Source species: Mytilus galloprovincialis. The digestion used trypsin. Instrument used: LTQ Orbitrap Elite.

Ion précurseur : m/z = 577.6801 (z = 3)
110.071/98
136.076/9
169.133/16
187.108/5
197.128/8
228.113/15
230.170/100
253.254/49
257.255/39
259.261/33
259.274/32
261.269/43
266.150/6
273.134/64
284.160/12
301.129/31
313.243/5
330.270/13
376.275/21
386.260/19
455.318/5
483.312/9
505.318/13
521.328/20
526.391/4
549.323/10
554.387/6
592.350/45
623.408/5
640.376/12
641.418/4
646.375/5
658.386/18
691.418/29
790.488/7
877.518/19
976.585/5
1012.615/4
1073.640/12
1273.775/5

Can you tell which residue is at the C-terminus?
It is lysine (K).

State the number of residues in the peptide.
Length: 11 residues.

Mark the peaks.
y1 at 376.275 | y2 at 505.318 | y3 at 592.350 | y4 at 691.418 | y5 at 790.488 | y6 at 877.518 | y7 at 976.585 | y8 at 1073.640 | b2 at 301.129 | b3 at 658.386 | b3-H2O at 640.376 | a2 at 273.134 | PV-CO internal at 169.133 | VS internal at 187.108 | PV internal at 197.128 | PVS-H2O internal at 266.150 | PVS internal at 284.160 | K[+229.1629]P internal at 455.318 | YK[+229.1629] internal at 521.328 | K[+229.1629]PV internal at 554.387 | K[+229.1629]PVS internal at 641.418 | imm H at 110.071 | imm Y at 136.076 | tag ion at 230.170

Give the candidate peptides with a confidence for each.
HYK[+229.1629]PVSVVSEK[+229.1629]
How sure: 0.99

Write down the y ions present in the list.
y1, y2, y3, y4, y5, y6, y7 and y8.

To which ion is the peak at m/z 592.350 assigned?
The signal at m/z 592.350 corresponds to y3, namely the last 3 residues (SEK), charge 1+.

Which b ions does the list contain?
b2 and b3.